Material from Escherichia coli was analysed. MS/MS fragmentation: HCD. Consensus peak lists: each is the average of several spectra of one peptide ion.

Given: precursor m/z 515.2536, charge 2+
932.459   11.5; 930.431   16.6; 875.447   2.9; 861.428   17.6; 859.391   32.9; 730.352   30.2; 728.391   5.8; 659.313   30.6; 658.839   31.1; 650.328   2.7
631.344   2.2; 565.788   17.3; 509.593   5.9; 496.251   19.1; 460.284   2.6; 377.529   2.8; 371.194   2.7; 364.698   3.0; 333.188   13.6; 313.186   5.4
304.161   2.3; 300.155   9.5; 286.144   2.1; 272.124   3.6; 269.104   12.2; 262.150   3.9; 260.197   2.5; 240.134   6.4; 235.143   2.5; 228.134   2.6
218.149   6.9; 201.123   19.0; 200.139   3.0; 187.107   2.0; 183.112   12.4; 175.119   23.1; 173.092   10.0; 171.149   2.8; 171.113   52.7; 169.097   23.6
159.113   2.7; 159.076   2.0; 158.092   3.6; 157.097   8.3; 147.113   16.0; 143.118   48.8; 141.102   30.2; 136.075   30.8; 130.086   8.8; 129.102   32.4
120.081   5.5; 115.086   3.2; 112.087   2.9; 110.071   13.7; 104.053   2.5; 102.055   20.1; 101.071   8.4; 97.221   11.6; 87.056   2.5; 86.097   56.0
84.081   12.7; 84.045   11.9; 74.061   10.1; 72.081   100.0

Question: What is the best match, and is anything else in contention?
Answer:
#1 VAEAYYASR [firm, 99%]

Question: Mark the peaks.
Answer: immonium V = 72.081, immonium E-H2O = 84.045, immonium E = 102.055, immonium R-NH3 = 112.087, immonium Y = 136.075, a2 = 143.118, y1-NH3 = 158.092, internal AS = 159.076, b2 = 171.113, y1 = 175.119, y2 = 262.150, internal AEA = 272.124, b3 = 300.155, y3 = 333.188, b4 = 371.194, y4 = 496.251, y5 = 659.313, y6 = 730.352, y7 = 859.391, y8 = 930.431

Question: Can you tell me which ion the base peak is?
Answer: The ion immonium V accounts for m/z 72.081: the immonium ion of valine.

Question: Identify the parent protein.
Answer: Glycine--tRNA ligase alpha subunit (glyQ, P00960), residues 283 to 291.